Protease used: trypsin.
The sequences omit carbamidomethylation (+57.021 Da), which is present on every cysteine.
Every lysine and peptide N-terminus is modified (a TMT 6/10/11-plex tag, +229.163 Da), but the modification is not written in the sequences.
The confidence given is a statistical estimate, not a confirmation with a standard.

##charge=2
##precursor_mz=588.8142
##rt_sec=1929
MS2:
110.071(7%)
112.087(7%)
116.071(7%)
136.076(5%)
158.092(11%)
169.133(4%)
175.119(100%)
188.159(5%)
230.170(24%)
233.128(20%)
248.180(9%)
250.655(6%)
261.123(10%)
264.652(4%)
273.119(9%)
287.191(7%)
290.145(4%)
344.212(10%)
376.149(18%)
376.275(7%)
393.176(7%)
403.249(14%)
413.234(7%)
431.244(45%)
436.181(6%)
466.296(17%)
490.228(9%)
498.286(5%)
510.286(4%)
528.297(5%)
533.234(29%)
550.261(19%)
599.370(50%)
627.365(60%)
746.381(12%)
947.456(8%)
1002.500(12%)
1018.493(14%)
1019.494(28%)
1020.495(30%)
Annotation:
  112.087 imm(R-NH3)
  136.076 imm(Y)
  158.092 y1-NH3
  175.119 y1
  230.170 cleaved tag
  233.128 internal-PY-CO
  261.123 internal-PY
  273.119 y2-NH3
  287.191 b1
  290.145 y2
  344.212 b2
  376.149 internal-PYD
  403.249 a3
  413.234 b3-H2O
  431.244 b3
  436.181 y3-NH3
  510.286 b4-H2O
  528.297 b4
  533.234 y4-NH3
  550.261 y4
  599.370 a5
  627.365 b5
  746.381 y6
  1002.500 b8
Sequence: GGSPVPYDR (99%)
Precursor mass error: +0.1 ppm | Cleavages seen: 7 of 8 | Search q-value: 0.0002 | Measured neutral mass: 1175.614 Da | Residues the ladder does not order: P6-Y7